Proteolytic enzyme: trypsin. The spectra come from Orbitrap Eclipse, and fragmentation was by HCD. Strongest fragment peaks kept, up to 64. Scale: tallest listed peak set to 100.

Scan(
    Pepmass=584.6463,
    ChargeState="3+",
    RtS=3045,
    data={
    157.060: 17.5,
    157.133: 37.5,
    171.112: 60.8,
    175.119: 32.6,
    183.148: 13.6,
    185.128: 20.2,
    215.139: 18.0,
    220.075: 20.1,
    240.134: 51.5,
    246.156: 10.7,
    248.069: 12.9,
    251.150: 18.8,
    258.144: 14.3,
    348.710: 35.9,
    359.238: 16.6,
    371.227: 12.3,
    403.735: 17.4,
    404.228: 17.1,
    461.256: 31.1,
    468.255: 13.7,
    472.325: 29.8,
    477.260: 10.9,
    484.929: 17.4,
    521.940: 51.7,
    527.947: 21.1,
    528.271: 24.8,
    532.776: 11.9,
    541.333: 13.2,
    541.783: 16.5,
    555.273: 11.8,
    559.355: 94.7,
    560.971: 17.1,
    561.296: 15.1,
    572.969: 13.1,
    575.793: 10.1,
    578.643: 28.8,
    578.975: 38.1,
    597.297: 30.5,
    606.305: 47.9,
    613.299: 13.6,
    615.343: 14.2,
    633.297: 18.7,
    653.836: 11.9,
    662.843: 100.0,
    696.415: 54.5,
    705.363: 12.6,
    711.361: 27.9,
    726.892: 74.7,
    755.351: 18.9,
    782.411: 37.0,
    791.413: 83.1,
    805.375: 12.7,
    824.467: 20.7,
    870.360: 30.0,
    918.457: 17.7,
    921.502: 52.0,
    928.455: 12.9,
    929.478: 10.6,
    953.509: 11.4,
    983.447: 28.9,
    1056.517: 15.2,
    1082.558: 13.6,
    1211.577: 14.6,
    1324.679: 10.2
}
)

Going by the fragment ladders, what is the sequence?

The precursor sits at m/z 584.6463 with charge 3+, so the neutral mass is 1750.917 Da.

Starting from water plus a proton (19.018), the y series reads from the C-terminus:
y1 175.119: +156.101 = R
y2 246.156: +71.037 = A
y3 359.238: +113.082 = L/I
y4 472.325: +113.087 = L/I
y5 559.355: +87.030 = S
y6 696.415: +137.060 = H
y7 824.467: +128.052 = Q
y8 953.509: +129.042 = E
y9 1082.558: +129.049 = E
y11 1324.679: +242.121 = a gap consistent with E + L/I, or K + N, or N + Q
Delta mass, final y ion to intact peptide (MH+): 427.25 = an open gap

b series, reading in from the N-terminus, initial value a proton (1.007):
b2 171.112: +170.105 = a gap consistent with A + V, or G + L/I
b? 541.333: +370.221 = an open gap
b? 928.455: +387.122 = an open gap
b? 1056.517: +128.062 = Q

Between the cleavages of b 171.112 and y 1324.679, by the precursor mass: 257.14 = a gap consistent with E + K, or R + T
Between the cleavages of b 541.333 and y 1324.679, by the precursor mass: 113.08 = L/I
Between the cleavages of b 541.333 and y 1082.558, by the precursor mass: 129.04 = E

These steps get as far as {170.105}{257.14}LEEEQHSLLAR, leaving the gaps open. L = Leu or Ile.

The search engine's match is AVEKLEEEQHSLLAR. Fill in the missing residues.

AV weighs 170.106, for the gap of 170.105.
EK weighs 257.138, for the gap of 257.14.
Whole peptide: calculated 1750.921 Da, measured 1750.917.

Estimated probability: 99%
Interpreted peaks:
157.133,LA-CO internal
171.112,b2
175.119,y1
185.128,LA internal
240.134,EK-H2O internal
246.156,y2
258.144,EK internal
348.710,y6^2
359.238,y3
371.227,EKL internal
403.735,y7-H2O^2
404.228,y7-NH3^2
468.255,y8-H2O^2
472.325,y4
477.260,y8^2
484.929,y12^3
527.947,y13^3
532.776,y9-H2O^2
541.333,b5
541.783,y9^2
559.355,y5
560.971,y14^3
578.643,parent-H2O^3
578.975,parent-NH3^3
597.297,b10^2
606.305,y10^2
653.836,y11-H2O^2
662.843,y11^2
696.415,y6
726.892,y12^2
782.411,y13-H2O^2
791.413,y13^2
824.467,y7
928.455,b8
953.509,y8
1056.517,b9
1082.558,y9
1324.679,y11